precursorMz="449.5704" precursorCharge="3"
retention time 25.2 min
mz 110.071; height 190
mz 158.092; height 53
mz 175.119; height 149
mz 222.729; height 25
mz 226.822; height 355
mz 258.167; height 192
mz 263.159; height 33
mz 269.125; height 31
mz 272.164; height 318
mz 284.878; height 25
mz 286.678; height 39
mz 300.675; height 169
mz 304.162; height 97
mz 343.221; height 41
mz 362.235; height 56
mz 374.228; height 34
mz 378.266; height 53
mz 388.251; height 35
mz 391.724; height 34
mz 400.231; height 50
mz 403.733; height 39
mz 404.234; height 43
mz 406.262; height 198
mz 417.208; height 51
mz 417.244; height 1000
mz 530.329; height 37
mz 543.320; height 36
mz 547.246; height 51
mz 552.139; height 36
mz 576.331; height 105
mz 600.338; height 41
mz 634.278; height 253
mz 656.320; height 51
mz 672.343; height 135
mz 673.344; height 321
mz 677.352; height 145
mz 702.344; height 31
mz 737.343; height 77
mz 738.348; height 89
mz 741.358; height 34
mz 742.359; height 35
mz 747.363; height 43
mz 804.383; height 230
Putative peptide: (tmtpro)-THGLSNEER (very strong)
PTMs: a TMTpro tag on the N-terminus
Elemental formula: C49[13C]7H92N16[15N]2O20
Theoretical neutral mass: 1345.6911 Da
Precursor error: -1.3 ppm
Share of listed intensity explained: 38%
Cleavages seen: 7 of 8
Precursor neutral mass: 1345.689 Da
Residues whose order the peaks leave open: N6-E7
Annotated peaks: 110.071 (H immonium), 158.092 (y1-NH3), 175.119 (y1), 263.159 (b2-H2O++), 272.164 (b2++), 300.675 (b3++), 304.162 (y2), 378.266 (a1), 391.724 (b5-H2O++), 406.262 (b1), 543.320 (b2), 547.246 (y4), 600.338 (b3), 634.278 (y5), 747.363 (y6), 804.383 (y7)

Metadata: Protein cleavage by trypsin. The mass spectrometer was Orbitrap Fusion Lumos.